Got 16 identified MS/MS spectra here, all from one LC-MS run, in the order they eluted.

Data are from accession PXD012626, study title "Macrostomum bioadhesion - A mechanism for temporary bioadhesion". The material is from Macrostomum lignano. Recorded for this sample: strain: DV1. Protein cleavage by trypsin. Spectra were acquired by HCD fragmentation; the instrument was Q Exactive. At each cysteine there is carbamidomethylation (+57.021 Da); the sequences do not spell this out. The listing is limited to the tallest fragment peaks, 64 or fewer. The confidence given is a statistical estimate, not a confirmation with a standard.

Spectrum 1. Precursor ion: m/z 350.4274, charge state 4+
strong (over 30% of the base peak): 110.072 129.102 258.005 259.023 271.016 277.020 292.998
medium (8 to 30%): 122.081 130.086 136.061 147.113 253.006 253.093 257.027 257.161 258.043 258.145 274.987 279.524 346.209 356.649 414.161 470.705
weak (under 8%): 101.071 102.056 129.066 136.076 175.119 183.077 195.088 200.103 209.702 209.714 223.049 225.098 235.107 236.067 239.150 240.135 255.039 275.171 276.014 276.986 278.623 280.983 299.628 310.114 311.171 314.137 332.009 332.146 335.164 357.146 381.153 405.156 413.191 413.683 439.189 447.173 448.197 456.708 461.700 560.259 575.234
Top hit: IDHGHHENLAQK (prob. 99%)
Precursor mass error: +0.3 ppm
Precursor neutral mass: 1397.680 Da
Annotated peaks:
mz,ion
147.11,y1
275.17,y2
346.21,y3
560.26,b5
413.68,b7^2
470.71,b8^2
314.14,b8^3
129.10,y1-H2O
130.09,y1-NH3
257.16,y2-H2O
258.15,y2-NH3
461.70,b8-H2O^2
101.07,Q immonium
102.06,E immonium
110.07,H immonium

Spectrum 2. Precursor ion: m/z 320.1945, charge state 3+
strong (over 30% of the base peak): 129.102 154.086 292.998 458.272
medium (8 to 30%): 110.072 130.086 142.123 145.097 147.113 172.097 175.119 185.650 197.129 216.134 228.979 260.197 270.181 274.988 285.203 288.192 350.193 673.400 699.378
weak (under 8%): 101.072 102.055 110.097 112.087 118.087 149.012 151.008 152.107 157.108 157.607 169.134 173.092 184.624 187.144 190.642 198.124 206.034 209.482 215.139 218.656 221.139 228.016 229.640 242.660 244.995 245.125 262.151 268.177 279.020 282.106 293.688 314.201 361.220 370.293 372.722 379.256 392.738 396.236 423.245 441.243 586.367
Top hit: LTASKPVSR (prob. 99%)
Precursor mass error: +1.0 ppm
Precursor neutral mass: 957.562 Da
Annotated peaks:
mz,ion
175.12,y1
262.15,y2
361.22,y3
458.27,y4
229.64,y4^2
586.37,y5
293.69,y5^2
673.40,y6
372.72,y7^2
423.25,y8^2
215.14,b2
157.11,y1-H2O
245.13,y2-NH3
441.24,y4-NH3
197.13,b2-H2O
187.14,a2
112.09,R-NH3 immonium

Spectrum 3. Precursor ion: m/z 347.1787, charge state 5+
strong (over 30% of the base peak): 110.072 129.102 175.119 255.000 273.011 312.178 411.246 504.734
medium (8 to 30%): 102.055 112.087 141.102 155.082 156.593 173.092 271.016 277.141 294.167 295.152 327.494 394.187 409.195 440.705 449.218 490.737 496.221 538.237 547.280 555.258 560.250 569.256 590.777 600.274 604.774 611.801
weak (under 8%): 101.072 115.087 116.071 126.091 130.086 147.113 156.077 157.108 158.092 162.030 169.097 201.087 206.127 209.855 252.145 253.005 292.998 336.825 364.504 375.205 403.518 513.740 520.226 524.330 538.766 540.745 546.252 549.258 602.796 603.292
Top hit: AEHRDEREGQLVHR (prob. 99%)
Precursor mass error: +0.6 ppm
Precursor neutral mass: 1730.857 Da
Annotated peaks:
mz,ion
175.12,y1
312.18,y2
156.59,y2^2
411.25,y3
206.13,y3^2
524.33,y4
375.21,y9^3
201.09,b2
540.75,b9^2
604.77,b10^2
403.52,b10^3
157.11,y1-H2O
158.09,y1-NH3
294.17,y2-H2O
295.15,y2-NH3
173.09,a2
409.20,int. HRD
538.24,int. EHRD
101.07,Q immonium
102.06,E immonium
110.07,H immonium
112.09,R-NH3 immonium

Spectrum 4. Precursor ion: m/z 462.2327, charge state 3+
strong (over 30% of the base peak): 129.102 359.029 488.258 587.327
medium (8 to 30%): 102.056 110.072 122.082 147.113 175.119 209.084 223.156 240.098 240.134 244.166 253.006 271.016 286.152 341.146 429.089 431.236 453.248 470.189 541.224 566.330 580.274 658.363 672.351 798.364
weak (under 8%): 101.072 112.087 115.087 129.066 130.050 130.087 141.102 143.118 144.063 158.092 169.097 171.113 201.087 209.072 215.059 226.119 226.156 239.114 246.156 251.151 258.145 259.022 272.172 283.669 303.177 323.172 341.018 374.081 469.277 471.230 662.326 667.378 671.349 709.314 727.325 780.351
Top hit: EKPAGDEAVGQQR (prob. 99%)
Precursor mass error: +1.5 ppm
Precursor neutral mass: 1383.676 Da
Annotated peaks:
mz,ion
175.12,y1
303.18,y2
431.24,y3
488.26,y4
587.33,y5
658.36,y6
258.15,b2
727.33,b7
798.36,b8
158.09,y1-NH3
286.15,y2-NH3
471.23,y4-NH3
240.13,b2-H2O
169.10,b3-H2O^2
580.27,b6-H2O
709.31,b7-H2O
780.35,b8-H2O
102.06,a1
226.12,int. PAG
341.15,int. PAGD
470.19,int. PAGDE
541.22,int. PAGDEA
101.07,Q immonium
112.09,R-NH3 immonium

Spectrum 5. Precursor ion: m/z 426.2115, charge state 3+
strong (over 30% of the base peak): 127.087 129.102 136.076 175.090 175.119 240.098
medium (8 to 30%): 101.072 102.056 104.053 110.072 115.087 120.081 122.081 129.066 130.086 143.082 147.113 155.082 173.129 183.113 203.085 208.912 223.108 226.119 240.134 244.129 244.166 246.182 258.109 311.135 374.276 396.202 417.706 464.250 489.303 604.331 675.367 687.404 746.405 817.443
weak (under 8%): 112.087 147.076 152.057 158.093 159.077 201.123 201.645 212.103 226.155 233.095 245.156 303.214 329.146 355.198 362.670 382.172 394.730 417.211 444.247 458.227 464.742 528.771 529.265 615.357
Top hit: AMEQAAADDKVK (prob. 99%)
Precursor mass error: -0.2 ppm
Precursor neutral mass: 1275.613 Da
Annotated peaks:
mz,ion
147.11,y1
246.18,y2
374.28,y3
489.30,y4
245.16,y4^2
604.33,y5
675.37,y6
746.41,y7
817.44,y8
203.09,b2
129.10,y1-H2O
130.09,y1-NH3
464.25,y9-H2O^2
464.74,y9-NH3^2
528.77,y10-H2O^2
529.27,y10-NH3^2
175.09,a2
258.11,int. AAD
311.14,int. EQA-H2O
329.15,int. EQA
458.23,int. DDKV
101.07,Q immonium
102.06,E immonium
104.05,M immonium

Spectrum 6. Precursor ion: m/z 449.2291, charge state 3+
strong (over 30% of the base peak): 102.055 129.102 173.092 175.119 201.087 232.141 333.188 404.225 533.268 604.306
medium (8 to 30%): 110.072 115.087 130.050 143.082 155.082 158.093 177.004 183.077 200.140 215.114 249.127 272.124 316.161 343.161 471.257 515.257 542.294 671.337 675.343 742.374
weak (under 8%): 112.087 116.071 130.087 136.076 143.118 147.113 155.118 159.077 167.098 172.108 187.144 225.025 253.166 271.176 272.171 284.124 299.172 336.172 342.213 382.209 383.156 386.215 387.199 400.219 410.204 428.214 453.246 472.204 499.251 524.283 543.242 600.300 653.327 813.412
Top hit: AKAAEAEAAEATGR (prob. 98%)
Precursor mass error: +1.6 ppm
Precursor neutral mass: 1344.665 Da
Annotated peaks:
mz,ion
175.12,y1
232.14,y2
333.19,y3
167.10,y3^2
404.23,y4
533.27,y5
604.31,y6
675.34,y7
200.14,b2
271.18,b3
342.21,b4
471.26,b5
542.29,b6
671.34,b7
336.17,b7^2
742.37,b8
813.41,b9
158.09,y1-NH3
215.11,y2-NH3
316.16,y3-NH3
386.22,y4-H2O
387.20,y4-NH3
515.26,y5-H2O
253.17,b3-H2O
453.25,b5-H2O
524.28,b6-H2O
653.33,b7-H2O
115.09,int. AA-CO
143.08,int. AA
155.08,int. AT-H2O
159.08,int. TG
173.09,int. AT
183.08,int. AE-H2O
201.09,int. AE
272.12,int. AAE
343.16,int. AAEA
400.22,int. KAAE
102.06,E immonium
112.09,R-NH3 immonium

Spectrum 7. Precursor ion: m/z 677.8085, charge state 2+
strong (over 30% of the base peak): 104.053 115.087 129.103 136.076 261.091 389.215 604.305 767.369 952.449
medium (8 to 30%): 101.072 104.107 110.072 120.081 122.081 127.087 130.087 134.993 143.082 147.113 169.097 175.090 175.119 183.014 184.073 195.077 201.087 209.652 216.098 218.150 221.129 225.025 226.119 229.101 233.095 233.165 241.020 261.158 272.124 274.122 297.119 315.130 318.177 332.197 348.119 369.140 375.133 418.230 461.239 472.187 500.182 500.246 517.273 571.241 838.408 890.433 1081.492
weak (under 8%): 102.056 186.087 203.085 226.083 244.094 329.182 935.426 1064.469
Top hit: AAMENAYSQAGNK (prob. 99%)
Precursor mass error: +3.0 ppm
Precursor neutral mass: 1353.602 Da
Annotated peaks:
mz,ion
147.11,y1
261.16,y2
318.18,y3
389.22,y4
517.27,y5
604.31,y6
767.37,y7
838.41,y8
952.45,y9
1081.49,y10
143.08,b2
274.12,b3
129.10,y1-H2O
130.09,y1-NH3
500.25,y5-NH3
935.43,y9-NH3
1064.47,y10-NH3
500.18,b5-NH3
115.09,a2
175.09,int. AM-CO
186.09,int. NA
203.09,int. AM
216.10,int. SQ
226.08,int. EN-H2O
233.10,int. ME-CO
244.09,int. EN
261.09,int. ME
297.12,int. ENA-H2O
315.13,int. ENA
375.13,int. MEN
101.07,Q immonium
102.06,E immonium
104.05,M immonium
136.08,Y immonium

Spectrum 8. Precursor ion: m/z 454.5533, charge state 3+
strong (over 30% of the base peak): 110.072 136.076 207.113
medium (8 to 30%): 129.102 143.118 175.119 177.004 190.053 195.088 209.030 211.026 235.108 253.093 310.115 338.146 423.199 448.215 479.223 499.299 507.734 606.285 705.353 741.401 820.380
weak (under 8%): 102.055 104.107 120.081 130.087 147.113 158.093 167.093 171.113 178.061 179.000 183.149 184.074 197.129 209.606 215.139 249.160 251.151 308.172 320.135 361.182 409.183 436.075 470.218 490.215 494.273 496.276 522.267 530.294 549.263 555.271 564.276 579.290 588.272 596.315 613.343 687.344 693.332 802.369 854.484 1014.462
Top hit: AYLGHDVGTSGER (prob. 99%)
Precursor mass error: +0.7 ppm
Precursor neutral mass: 1360.638 Da
Annotated peaks:
mz,ion
175.12,y1
361.18,y3
448.22,y4
549.26,y5
606.29,y6
705.35,y7
820.38,y8
479.22,y9^2
1014.46,y10
507.73,y10^2
564.28,y11^2
235.11,b2
158.09,y1-NH3
588.27,y6-H2O
687.34,y7-H2O
802.37,y8-H2O
470.22,y9-H2O^2
555.27,y11-H2O^2
207.11,a2
143.12,int. LG-CO
167.09,int. GH-CO
171.11,int. LG
195.09,int. GH
253.09,int. HD
308.17,int. LGH
310.12,int. GHD
409.18,int. GHDV
423.20,int. LGHD
102.06,E immonium
110.07,H immonium
136.08,Y immonium

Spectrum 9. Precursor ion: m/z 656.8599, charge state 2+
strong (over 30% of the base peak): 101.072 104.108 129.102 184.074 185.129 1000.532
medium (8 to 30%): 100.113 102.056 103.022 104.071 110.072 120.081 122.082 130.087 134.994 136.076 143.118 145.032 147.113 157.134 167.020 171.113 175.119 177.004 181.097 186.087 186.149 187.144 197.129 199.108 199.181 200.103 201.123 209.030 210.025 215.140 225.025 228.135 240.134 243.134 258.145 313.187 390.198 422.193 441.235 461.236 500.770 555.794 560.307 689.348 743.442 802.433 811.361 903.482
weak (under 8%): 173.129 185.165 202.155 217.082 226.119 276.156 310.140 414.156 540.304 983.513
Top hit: IAQPTLEVANEK (prob. 99%)
Precursor mass error: +1.4 ppm
Precursor neutral mass: 1311.705 Da
Annotated peaks:
mz,ion
147.11,y1
276.16,y2
390.20,y3
461.24,y4
560.31,y5
689.35,y6
802.43,y7
903.48,y8
1000.53,y9
500.77,y9^2
185.13,b2
313.19,b3
129.10,y1-H2O
130.09,y1-NH3
258.15,y2-H2O
983.51,y9-NH3
555.79,y10-H2O^2
157.13,a2
441.24,int. PTLE
540.30,int. PTLEV
101.07,Q immonium
102.06,E immonium

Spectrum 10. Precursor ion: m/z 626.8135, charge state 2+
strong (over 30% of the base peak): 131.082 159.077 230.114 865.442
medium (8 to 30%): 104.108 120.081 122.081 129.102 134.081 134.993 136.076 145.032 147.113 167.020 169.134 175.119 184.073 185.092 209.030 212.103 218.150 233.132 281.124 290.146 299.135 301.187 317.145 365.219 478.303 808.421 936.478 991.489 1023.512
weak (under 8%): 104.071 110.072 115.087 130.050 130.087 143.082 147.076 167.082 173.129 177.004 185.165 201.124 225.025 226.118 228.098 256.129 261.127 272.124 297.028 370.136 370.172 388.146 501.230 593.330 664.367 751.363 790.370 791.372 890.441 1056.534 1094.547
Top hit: SAASAGGSADIFAK (prob. 99%)
Precursor mass error: +2.3 ppm
Precursor neutral mass: 1251.612 Da
Annotated peaks:
mz,ion
147.11,y1
218.15,y2
365.22,y3
478.30,y4
593.33,y5
664.37,y6
808.42,y8
865.44,y9
936.48,y10
1023.51,y11
1094.55,y12
159.08,b2
230.11,b3
317.15,b4
129.10,y1-H2O
130.09,y1-NH3
201.12,y2-NH3
212.10,b3-H2O
299.14,b4-H2O
370.17,b5-H2O
131.08,a2
115.09,int. AA-CO
143.08,int. AA
120.08,F immonium

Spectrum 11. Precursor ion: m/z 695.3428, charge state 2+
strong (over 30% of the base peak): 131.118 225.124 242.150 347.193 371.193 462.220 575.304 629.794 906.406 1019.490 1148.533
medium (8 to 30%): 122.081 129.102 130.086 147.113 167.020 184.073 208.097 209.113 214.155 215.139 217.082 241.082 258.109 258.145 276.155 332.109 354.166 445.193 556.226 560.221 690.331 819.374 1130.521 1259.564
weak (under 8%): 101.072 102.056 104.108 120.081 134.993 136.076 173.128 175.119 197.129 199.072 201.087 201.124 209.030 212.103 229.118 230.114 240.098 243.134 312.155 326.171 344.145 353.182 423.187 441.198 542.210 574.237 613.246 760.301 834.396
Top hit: IQELSEDLDAEK (prob. 99%)
Precursor mass error: +2.8 ppm
Precursor neutral mass: 1388.671 Da
Annotated peaks:
mz,ion
147.11,y1
276.16,y2
347.19,y3
462.22,y4
575.30,y5
690.33,y6
819.37,y7
906.41,y8
1019.49,y9
1148.53,y10
242.15,b2
371.19,b3
129.10,y1-H2O
130.09,y1-NH3
258.15,y2-H2O
445.19,y4-NH3
1130.52,y10-H2O
1259.56,y11-NH3
629.79,y11-H2O^2
225.12,b2-NH3
353.18,b3-H2O
354.17,b3-NH3
214.16,a2
173.13,int. LS-CO
199.07,int. SE-H2O
201.09,int. AE
201.12,int. LS
215.14,int. EL-CO
217.08,int. SE
229.12,int. DL
230.11,int. QE-CO
240.10,int. QE-H2O
243.13,int. EL
258.11,int. QE
332.11,int. SED
344.15,int. DLD
101.07,Q immonium
102.06,E immonium

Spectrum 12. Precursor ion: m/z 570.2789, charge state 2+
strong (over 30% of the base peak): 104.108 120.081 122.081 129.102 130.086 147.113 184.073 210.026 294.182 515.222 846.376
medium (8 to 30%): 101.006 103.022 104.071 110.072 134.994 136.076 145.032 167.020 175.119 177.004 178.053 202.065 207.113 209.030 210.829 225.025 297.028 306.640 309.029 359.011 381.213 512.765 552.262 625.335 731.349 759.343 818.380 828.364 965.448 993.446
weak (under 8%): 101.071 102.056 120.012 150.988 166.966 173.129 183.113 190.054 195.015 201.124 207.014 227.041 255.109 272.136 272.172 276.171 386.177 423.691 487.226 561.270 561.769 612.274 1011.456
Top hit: DRNEPFSFK (prob. 99%)
Precursor mass error: +2.2 ppm
Precursor neutral mass: 1138.543 Da
Annotated peaks:
mz,ion
147.11,y1
294.18,y2
381.21,y3
625.34,y5
512.77,y8^2
272.14,b2
386.18,b3
515.22,b4
612.27,b5
306.64,b5^2
759.34,b6
846.38,b7
423.69,b7^2
993.45,b8
129.10,y1-H2O
130.09,y1-NH3
276.17,y2-H2O
255.11,b2-NH3
828.36,b7-H2O
487.23,a4
731.35,a6
818.38,a7
965.45,a8
561.27,precursor-H2O^2
561.77,precursor-NH3^2
102.06,E immonium
120.08,F immonium

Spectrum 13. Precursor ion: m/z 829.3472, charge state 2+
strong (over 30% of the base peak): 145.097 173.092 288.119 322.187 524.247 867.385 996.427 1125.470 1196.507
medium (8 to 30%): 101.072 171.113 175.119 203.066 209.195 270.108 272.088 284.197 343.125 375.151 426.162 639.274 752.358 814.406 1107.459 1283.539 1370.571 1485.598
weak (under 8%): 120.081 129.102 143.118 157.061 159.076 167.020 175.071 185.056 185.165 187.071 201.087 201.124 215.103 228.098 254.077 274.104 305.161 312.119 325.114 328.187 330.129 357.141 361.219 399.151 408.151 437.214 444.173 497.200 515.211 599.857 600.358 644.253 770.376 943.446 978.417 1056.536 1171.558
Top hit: TADSSAEEDIDSDFR (prob. 99%)
Precursor mass error: +2.9 ppm
Precursor neutral mass: 1656.680 Da
Annotated peaks:
mz,ion
175.12,y1
322.19,y2
437.21,y3
524.25,y4
639.27,y5
752.36,y6
867.39,y7
996.43,y8
1125.47,y9
1196.51,y10
1283.54,y11
1370.57,y12
1485.60,y13
173.09,b2
288.12,b3
375.15,b4
305.16,y2-NH3
978.42,y8-H2O
1107.46,y9-H2O
270.11,b3-H2O
357.14,b4-H2O
444.17,b5-H2O
515.21,b6-H2O
644.25,b7-H2O
145.10,a2
157.06,int. SS-H2O
159.08,int. SA
175.07,int. SS
185.06,int. DS-H2O
187.07,int. AD
201.09,int. AE
203.07,int. DS
274.10,int. ADS
312.12,int. AEE-H2O
330.13,int. AEE
120.08,F immonium

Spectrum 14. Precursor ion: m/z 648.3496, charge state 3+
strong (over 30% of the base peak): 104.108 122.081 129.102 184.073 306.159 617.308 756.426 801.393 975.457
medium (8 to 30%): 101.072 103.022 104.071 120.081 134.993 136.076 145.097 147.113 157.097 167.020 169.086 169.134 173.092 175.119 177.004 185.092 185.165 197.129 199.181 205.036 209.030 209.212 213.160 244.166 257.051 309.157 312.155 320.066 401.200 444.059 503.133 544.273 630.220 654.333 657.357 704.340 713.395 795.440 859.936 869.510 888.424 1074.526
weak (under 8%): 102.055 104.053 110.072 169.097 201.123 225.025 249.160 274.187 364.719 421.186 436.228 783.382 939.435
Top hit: TAENKIVIVSSPSPVDMR (prob. 99%)
Precursor mass error: +3.9 ppm
Precursor neutral mass: 1942.027 Da
Annotated peaks:
mz,ion
175.12,y1
306.16,y2
421.19,y3
617.31,y5
309.16,y5^2
704.34,y6
801.39,y7
401.20,y7^2
888.42,y8
975.46,y9
1074.53,y10
173.09,b2
544.27,b5
657.36,b6
756.43,b7
869.51,b8
783.38,y7-H2O
145.10,a2
157.10,int. SP-CO
169.13,int. PV-CO
185.09,int. SP
185.17,int. IV-CO
197.13,int. PV
213.16,int. IV
312.16,int. PVD
102.06,E immonium
104.05,M immonium

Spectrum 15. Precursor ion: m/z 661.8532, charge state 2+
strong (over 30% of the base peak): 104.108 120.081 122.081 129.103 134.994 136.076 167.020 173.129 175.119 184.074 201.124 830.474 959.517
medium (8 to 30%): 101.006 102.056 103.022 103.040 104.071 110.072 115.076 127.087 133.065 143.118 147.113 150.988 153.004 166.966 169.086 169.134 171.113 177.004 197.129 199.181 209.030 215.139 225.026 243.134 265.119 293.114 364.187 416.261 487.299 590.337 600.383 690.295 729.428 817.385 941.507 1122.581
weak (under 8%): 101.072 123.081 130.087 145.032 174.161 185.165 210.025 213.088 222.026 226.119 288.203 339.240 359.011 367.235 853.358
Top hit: SLYETELAQLR (prob. 99%)
Precursor mass error: +3.1 ppm
Precursor neutral mass: 1321.692 Da
Annotated peaks:
mz,ion
175.12,y1
288.20,y2
416.26,y3
487.30,y4
600.38,y5
729.43,y6
830.47,y7
959.52,y8
1122.58,y9
201.12,b2
364.19,b3
941.51,y8-H2O
173.13,a2
101.07,Q immonium
102.06,E immonium
136.08,Y immonium

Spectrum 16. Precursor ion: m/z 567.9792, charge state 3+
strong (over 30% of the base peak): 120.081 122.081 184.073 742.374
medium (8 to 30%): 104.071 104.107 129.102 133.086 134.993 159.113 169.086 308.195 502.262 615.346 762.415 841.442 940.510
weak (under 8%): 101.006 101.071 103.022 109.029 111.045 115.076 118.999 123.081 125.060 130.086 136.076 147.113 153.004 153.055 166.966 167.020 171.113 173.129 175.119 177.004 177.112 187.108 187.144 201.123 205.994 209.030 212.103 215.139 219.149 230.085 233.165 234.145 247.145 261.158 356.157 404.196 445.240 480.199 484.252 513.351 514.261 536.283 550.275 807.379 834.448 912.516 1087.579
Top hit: RLEDLDVVFLGPNSK (prob. 99%)
Precursor mass error: +3.5 ppm
Precursor neutral mass: 1700.916 Da
Annotated peaks:
mz,ion
147.11,y1
234.15,y2
445.24,y4
502.26,y5
615.35,y6
762.42,y7
514.26,b4
742.37,b6
841.44,b7
940.51,b8
1087.58,b9
129.10,y1-H2O
130.09,y1-NH3
484.25,y5-H2O
912.52,a8
356.16,int. GPNS
120.08,F immonium